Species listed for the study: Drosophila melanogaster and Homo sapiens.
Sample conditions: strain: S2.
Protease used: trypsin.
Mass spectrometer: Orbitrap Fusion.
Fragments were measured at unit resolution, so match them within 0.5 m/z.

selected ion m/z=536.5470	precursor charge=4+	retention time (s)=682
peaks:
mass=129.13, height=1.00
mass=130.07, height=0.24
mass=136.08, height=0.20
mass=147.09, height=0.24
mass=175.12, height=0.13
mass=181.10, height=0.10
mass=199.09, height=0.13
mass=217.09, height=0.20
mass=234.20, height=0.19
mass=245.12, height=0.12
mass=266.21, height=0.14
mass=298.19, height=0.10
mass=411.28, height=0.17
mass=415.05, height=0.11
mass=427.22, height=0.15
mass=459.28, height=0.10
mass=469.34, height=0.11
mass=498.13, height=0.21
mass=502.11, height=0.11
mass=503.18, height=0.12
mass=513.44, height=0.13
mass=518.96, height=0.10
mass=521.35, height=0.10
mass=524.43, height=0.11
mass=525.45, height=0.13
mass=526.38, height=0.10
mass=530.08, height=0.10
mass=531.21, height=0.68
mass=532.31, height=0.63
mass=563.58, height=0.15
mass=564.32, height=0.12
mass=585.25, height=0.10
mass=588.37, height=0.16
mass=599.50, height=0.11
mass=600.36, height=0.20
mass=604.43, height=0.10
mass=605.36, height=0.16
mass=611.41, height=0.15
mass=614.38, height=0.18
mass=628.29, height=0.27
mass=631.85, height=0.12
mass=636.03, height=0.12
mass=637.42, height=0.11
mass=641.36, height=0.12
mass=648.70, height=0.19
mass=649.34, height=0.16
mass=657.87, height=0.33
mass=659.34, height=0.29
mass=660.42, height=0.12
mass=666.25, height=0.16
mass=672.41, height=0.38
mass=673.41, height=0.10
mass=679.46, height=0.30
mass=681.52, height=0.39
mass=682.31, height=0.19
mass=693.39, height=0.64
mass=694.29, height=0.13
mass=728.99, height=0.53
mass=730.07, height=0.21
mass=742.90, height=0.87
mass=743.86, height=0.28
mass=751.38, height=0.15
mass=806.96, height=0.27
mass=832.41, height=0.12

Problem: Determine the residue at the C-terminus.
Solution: Lysine (K).

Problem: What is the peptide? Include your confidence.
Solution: RGPSATTRPAMTSAVKPTVSK - almost certain

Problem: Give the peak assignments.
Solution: a1 or y1-H2O = 129.13, b15++ = 742.90, y5 = 531.21, b14++ = 693.39, b13++ = 657.87, y6 = 659.34, b16++ = 806.96, y1 = 147.09, y2 = 234.20, b12++ = 614.38, y6 iso1 = 660.42, y6-H2O = 641.36, b5 = 469.34

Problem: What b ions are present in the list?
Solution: b5, b12, b13, b14, b15 and b16.

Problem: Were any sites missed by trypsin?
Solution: Missed sites: 1, after R1.

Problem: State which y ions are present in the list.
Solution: y1, y2, y5 and y6.

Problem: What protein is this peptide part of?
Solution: MIP15933p (Eb1-RA, D3DMK3, Drosophila melanogaster), residues 186 to 206 (shared; other genes: 1).